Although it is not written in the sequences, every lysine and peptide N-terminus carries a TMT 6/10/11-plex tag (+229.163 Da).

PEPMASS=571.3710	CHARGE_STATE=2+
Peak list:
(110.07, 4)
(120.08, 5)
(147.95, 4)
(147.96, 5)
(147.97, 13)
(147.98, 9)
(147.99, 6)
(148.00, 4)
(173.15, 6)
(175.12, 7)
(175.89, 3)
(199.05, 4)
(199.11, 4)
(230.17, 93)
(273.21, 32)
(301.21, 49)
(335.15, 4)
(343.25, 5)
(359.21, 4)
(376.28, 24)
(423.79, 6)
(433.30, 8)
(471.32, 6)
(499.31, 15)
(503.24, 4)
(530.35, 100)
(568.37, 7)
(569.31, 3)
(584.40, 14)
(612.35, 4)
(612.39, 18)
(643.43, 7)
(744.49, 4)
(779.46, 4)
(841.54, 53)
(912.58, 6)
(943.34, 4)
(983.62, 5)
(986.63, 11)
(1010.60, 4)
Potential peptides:
* APTLPGK: 0.50
* APTIPGK: 0.50
Measured neutral mass: 1140.727 Da
Annotated peaks, taking the likeliest candidate: y1 376.28; y2 433.30; y3 530.35; y4 643.43; y5 744.49; y6 841.54; b1 301.21; b3 499.31; b4 612.39; a1 273.21; a3 471.32; a4 584.40; internal PT 199.11; intact tag 230.17

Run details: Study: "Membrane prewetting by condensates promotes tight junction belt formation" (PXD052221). Derived from Canis lupus familiaris. Experimental condition: strain: MDCK-II. Digestion of the proteins employed trypsin. MS used: Orbitrap Fusion Lumos.